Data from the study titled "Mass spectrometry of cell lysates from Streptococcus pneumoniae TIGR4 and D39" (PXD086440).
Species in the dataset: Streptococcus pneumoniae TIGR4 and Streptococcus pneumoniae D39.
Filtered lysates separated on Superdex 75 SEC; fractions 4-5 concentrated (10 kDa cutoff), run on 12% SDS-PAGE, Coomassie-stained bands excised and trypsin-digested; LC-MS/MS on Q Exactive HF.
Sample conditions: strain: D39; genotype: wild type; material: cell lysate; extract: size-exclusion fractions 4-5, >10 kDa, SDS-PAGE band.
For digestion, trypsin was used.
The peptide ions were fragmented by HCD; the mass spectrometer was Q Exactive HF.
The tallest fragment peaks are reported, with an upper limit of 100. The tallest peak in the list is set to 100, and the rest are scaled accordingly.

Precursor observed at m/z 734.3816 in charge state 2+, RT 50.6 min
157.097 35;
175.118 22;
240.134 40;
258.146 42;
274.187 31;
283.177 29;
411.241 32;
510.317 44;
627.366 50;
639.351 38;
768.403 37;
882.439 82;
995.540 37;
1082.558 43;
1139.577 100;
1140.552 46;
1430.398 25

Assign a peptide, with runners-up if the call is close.
VGTAGSLNEEVHVR
Posterior probability: 99%

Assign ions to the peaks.
157.097 b2, 175.118 y1, 240.134 b3-H2O, 258.146 b3, 274.187 y2, 411.241 y3, 510.317 y4, 639.351 y5, 768.403 y6, 882.439 y7, 995.540 y8, 1082.558 y9, 1139.577 y10